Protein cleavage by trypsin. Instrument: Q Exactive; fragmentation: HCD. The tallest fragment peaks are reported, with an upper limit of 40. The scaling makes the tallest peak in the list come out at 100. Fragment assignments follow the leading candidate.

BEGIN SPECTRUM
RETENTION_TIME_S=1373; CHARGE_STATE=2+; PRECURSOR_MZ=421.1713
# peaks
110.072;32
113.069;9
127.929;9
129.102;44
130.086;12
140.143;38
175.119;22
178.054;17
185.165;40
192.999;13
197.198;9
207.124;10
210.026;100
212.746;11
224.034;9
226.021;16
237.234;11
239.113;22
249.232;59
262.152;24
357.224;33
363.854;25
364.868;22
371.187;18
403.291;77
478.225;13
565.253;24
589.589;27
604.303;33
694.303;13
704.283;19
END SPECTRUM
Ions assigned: 175.119 [y1] | 262.152 [y2] | 478.225 [y4] | 565.253 [y5] | 694.303 [y6]
Proposed peptide: M(+15.99)ESSESR, high, 90%
Mods: oxidation on M1
Precursor error: -0.4 ppm
Bonds covered: 5 of 6
Neutral mass: 840.328 Da
Order not fixed by the main ion series: S4-E5